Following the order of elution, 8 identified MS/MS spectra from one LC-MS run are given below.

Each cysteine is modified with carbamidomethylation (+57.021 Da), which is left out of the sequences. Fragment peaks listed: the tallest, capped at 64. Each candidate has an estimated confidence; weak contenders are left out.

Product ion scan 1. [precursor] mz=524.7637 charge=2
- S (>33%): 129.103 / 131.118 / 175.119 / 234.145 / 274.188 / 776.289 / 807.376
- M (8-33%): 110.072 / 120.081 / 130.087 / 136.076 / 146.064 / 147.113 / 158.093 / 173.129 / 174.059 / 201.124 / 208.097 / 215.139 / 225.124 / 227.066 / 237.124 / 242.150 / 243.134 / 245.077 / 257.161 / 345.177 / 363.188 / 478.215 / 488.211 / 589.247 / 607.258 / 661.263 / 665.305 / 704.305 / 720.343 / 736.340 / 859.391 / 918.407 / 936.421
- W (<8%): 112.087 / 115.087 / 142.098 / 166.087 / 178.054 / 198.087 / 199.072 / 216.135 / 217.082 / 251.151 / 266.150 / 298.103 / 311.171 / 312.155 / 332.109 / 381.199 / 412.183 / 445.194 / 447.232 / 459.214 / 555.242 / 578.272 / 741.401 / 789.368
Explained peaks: 147.11 (y1+) | 234.15 (y2+) | 363.19 (y3+) | 478.22 (y4+) | 607.26 (y5+) | 720.34 (y6+) | 807.38 (y7+) | 242.15 (b2+) | 129.10 (y1-H2O+) | 130.09 (y1-NH3+) | 216.14 (y2-H2O+) | 345.18 (y3-H2O+) | 589.25 (y5-H2O+) | 789.37 (y7-H2O+) | 918.41 (y8-NH3+) | 459.21 (y8-H2O++) | 225.12 (b2-NH3+) | 311.17 (b3-H2O+) | 312.16 (b3-NH3+) | 332.11 (int(DES)) | 445.19 (int(SLED))
Matches: {"IQSLEDESK": "almost certain"}
Modified residues: none; Theoretical neutral mass: 1047.5084 Da; Intensity explained: 39%; Source protein: Melanoma inhibitory activity protein 2 (Mia2, Q91ZV0); Location: 770-778; Residues whose order the peaks leave open: I1-Q2

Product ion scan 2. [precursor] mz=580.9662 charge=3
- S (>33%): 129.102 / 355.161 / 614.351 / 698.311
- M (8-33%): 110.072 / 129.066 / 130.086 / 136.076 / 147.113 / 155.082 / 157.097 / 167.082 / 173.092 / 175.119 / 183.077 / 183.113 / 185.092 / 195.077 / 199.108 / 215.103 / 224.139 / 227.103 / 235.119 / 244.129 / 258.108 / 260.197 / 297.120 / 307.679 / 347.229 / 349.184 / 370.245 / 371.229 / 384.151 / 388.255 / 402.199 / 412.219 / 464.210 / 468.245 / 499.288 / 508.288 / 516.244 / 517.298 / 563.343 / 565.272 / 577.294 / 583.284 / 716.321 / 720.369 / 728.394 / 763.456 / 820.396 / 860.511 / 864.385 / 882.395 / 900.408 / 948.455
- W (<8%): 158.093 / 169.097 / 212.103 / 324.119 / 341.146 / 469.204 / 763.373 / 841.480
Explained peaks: 147.11 (y1+) | 260.20 (y2+) | 388.26 (y3+) | 517.30 (y4+) | 614.35 (y5+) | 307.68 (y5++) | 728.39 (y6+) | 841.48 (y7+) | 716.32 (b7+) | 900.41 (b9+) | 129.10 (y1-H2O+) | 130.09 (y1-NH3+) | 370.25 (y3-H2O+) | 371.23 (y3-NH3+) | 499.29 (y4-H2O+) | 183.08 (b2-H2O+) | 297.12 (b3-H2O+) | 384.15 (b4-H2O+) | 583.28 (b6-H2O+) | 698.31 (b7-H2O+) | 882.40 (b9-H2O+) | 173.09 (a2+) | 157.10 (int(PS-CO)) | 167.08 (int(PS-H2O)) | 185.09 (int(PS)) | 199.11 (int(PE-CO)) | 212.10 (int(NP)) | 227.10 (int(PE)) | 258.11 (int(EQ)) | 341.15 (int(NPE)) | 355.16 (int(PEQ)) | 402.20 (int(SKAD)) | 412.22 (int(KADP)) | 468.25 (int(PEQL)) | 469.20 (int(NPEQ))
Matches: {"EANSKADPSLNPEQLK": "almost certain"}
Modified residues: none; Theoretical neutral mass: 1739.8690 Da; Intensity explained: 67%; Source protein: Protein kinase C and casein kinase substrate in neurons protein 2 (Pacsin2, Q9WVE8); Location: 173-188; Residues whose order the peaks leave open: E1-D7, P8-S9

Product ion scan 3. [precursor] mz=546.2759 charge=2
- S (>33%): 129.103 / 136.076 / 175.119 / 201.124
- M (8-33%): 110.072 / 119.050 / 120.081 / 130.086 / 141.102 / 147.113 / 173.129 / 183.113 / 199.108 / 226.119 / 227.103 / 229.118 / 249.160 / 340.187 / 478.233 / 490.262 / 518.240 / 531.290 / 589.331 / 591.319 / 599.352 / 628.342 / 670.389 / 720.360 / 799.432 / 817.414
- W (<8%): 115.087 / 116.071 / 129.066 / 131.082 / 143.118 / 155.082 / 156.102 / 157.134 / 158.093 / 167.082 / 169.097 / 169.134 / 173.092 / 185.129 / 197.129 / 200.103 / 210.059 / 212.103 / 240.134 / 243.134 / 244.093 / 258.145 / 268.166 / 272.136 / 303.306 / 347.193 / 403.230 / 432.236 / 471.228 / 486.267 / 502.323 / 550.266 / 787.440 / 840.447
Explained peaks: 175.12 (y1+) | 403.23 (y3+) | 550.27 (y4+) | 229.12 (b2+) | 158.09 (y1-NH3+) | 272.14 (y2-H2O+) | 486.27 (y4-CH4SO+) | 599.35 (y5-CH4SO+) | 670.39 (y6-CH4SO+) | 799.43 (y7-CH4SO+) | 201.12 (a2+)
Matches: {"DLEALM(ox)LDR": "almost certain"}
Modified residues: oxidation on M6; Theoretical neutral mass: 1090.5329 Da; Intensity explained: 24%; Source protein: Phosphoglucomutase-1 (Pgm1, Q9D0F9); Location: 444-452; Residues whose order the peaks leave open: D1-L2, E3-L5, L7-D8

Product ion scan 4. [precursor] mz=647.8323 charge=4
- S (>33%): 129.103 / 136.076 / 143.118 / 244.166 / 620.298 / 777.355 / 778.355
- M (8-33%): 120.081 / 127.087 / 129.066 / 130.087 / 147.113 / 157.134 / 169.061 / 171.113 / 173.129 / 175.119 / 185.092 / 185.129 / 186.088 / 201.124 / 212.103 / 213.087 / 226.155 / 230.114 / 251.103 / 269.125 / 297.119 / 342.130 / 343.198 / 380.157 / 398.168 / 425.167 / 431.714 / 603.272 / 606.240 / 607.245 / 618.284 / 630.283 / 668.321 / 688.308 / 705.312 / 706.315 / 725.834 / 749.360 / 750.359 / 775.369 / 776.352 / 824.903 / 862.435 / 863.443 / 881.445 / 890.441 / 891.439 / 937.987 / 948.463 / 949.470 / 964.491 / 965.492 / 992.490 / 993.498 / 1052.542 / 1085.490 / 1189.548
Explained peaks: 175.12 (y1+) | 431.71 (y6++) | 668.32 (y10++) | 725.83 (y11++) | 775.37 (y12++) | 824.90 (y13++) | 881.45 (y14++) | 937.99 (y15++) | 1052.54 (y17++) | 171.11 (b2+) | 993.50 (y16-NH3++) | 143.12 (a2+) | 863.44 (p+++) | 343.20 (int(TQL))
Matches: {"AVEGQTQLLVVDKETDEELCRR": "highly likely"}
Modified residues: only the fixed ones; Theoretical neutral mass: 2587.2912 Da; Intensity explained: 26%; Source protein: Na(+)/H(+) exchange regulatory cofactor NHE-RF2 (Nherf2, Q9JHL1); Location: 78-99; Residues whose order the peaks leave open: A1-V2, E3-Q5, T6-Q7, K13-D16, E17-R21

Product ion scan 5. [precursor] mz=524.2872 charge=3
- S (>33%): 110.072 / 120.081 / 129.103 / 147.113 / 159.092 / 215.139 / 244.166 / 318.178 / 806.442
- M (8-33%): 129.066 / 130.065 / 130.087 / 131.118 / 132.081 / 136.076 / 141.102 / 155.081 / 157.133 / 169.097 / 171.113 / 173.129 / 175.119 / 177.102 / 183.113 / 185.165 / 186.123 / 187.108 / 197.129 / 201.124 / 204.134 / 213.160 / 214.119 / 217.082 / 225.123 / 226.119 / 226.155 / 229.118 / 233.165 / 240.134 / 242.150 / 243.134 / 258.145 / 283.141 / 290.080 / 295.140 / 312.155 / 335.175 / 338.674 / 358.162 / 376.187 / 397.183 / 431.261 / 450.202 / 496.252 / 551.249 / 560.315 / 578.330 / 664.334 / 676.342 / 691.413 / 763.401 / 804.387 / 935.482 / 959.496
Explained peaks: 147.11 (y1+) | 244.17 (y2+) | 959.50 (y8+) | 242.15 (b2+) | 129.10 (y1-H2O+) | 130.09 (y1-NH3+) | 226.16 (y2-H2O+) | 225.12 (b2-NH3+) | 159.09 (imm W)
Matches: {"LQALWNACEKLPK": "highly likely"}
Modified residues: only the fixed ones; Theoretical neutral mass: 1569.8337 Da; Intensity explained: 26%; Source protein: Rho GTPase-activating protein 44 (Arhgap44, Q5SSM3); Location: 360-372; Residues whose order the peaks leave open: L1-Q2, A3-W5, N6-L11
Further peaks fit a co-eluting peptide: LEDLFIGNK, charge 2, m/z 524.79; its peaks: 243.13 (b2+) | 318.18 (y3+) | 358.16 (b3+) | 431.26 (y4+) | 578.33 (y5+) | 691.41 (y6+) | 806.44 (y7+) | 935.48 (y8+)

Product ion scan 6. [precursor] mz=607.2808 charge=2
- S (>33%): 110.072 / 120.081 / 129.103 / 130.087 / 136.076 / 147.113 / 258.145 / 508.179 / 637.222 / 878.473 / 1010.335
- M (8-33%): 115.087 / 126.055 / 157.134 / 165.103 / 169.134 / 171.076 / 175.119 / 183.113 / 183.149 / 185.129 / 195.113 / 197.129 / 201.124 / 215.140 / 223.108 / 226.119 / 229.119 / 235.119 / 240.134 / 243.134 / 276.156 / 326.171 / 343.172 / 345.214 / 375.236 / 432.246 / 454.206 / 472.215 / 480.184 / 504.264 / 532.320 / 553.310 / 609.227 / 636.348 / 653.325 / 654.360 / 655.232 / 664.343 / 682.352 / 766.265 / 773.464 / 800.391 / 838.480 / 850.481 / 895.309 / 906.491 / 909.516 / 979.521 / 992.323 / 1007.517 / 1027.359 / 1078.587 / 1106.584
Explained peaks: 175.12 (y1+) | 375.24 (y3+) | 653.33 (y5+) | 800.39 (y6+) | 223.11 (a2+) | 120.08 (imm F) | 136.08 (imm Y)
Matches: {"YSYFYDLSR": "almost certain"}
Modified residues: none; Theoretical neutral mass: 1212.5451 Da; Intensity explained: 17%; Source protein: Neuroblastoma amplified sequence (Nbas, E9Q411); Location: 1972-1980; Residues whose order the peaks leave open: Y1-Y3, Y5-D6, L7-S8

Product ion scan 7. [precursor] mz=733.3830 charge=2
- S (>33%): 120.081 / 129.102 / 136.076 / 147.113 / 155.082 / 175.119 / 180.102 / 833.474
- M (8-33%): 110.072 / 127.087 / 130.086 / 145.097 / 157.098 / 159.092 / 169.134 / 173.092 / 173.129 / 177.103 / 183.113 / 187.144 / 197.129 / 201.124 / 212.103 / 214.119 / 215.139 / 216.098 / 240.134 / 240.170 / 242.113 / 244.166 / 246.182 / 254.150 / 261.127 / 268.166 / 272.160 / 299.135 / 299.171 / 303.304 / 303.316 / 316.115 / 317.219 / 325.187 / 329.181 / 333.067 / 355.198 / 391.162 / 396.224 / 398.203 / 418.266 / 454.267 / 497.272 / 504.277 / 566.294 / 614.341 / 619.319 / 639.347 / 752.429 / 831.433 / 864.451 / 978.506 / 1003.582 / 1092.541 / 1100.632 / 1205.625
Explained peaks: 175.12 (y1+) | 504.28 (y4+) | 831.43 (y7+) | 978.51 (y8+) | 1092.54 (y9+) | 1205.63 (y10+) | 261.13 (b2+) | 197.13 (b2-CH4SO+) | 120.08 (imm F)
Matches: {"LM(ox)LNFNNVSIER": "almost certain"}
Modified residues: oxidation on M2; Theoretical neutral mass: 1464.7395 Da; Intensity explained: 18%; Source protein: BPI fold-containing family B member 1 (Bpifb1, Q61114); Location: 394-405; Residues whose order the peaks leave open: L1-M2, N6-V8, S9-E11
Further peaks fit a co-eluting peptide: LTGTVGVAAVTAGPGLTNTVTAVK, charge 3, m/z 733.42; its peaks: 147.11 (y1+) | 215.14 (b2+) | 246.18 (y2+) | 272.16 (b3+) | 317.22 (y3+) | 418.27 (y4+) | 833.47 (y8+) | 1003.58 (y10+) | 1100.63 (y11+)

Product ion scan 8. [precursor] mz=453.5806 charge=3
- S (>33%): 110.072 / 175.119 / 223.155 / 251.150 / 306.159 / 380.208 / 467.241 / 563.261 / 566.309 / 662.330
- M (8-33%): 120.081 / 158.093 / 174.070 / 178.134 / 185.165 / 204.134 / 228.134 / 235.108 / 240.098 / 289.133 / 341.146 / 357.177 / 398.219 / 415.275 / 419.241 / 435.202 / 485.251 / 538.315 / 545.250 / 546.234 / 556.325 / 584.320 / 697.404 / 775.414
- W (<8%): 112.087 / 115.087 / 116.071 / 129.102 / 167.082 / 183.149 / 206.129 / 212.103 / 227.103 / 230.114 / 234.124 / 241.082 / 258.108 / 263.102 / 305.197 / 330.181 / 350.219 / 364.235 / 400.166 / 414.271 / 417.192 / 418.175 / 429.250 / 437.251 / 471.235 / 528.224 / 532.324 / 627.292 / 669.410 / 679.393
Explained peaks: 175.12 (y1+) | 306.16 (y2+) | 435.20 (y3+) | 563.26 (y4+) | 662.33 (y5+) | 775.41 (y6+) | 251.15 (b2+) | 398.22 (b3+) | 485.25 (b4+) | 584.32 (b5+) | 697.40 (b6+) | 158.09 (y1-NH3+) | 289.13 (y2-NH3+) | 417.19 (y3-H2O+) | 418.18 (y3-NH3+) | 545.25 (y4-H2O+) | 546.23 (y4-NH3+) | 380.21 (b3-H2O+) | 467.24 (b4-H2O+) | 234.12 (b4-H2O++) | 566.31 (b5-H2O+) | 679.39 (b6-H2O+) | 223.16 (a2+) | 556.33 (a5+) | 669.41 (a6+) | 228.13 (int(VQ)) | 230.11 (int(QE-CO)) | 235.11 (int(FS)) | 240.10 (int(QE-H2O)) | 258.11 (int(QE)) | 357.18 (int(VQE)) | 110.07 (imm H) | 112.09 (imm R-NH3) | 120.08 (imm F)
Matches: {"HLFSVLVQEMR": "almost certain"}
Modified residues: none; Theoretical neutral mass: 1357.7176 Da; Intensity explained: 83%; Source protein: Chitinase-like protein 4 (Chil4, Q91Z98); Location: 153-163; Residues whose order the peaks leave open: H1-L2

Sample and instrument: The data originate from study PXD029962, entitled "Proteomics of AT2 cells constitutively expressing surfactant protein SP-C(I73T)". Organism: Mus musculus. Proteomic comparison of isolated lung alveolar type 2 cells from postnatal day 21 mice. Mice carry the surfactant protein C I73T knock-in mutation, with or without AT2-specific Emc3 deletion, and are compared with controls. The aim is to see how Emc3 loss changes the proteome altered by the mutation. The sample: strain: C57BL/6J; material: isolated lung alveolar type 2 cells; genotype: Sftpc I73T knock-in (I73T/CreERT). The enzyme used for digestion was trypsin. Acquisition details: instrument Q Exactive HF, fragmentation HCD.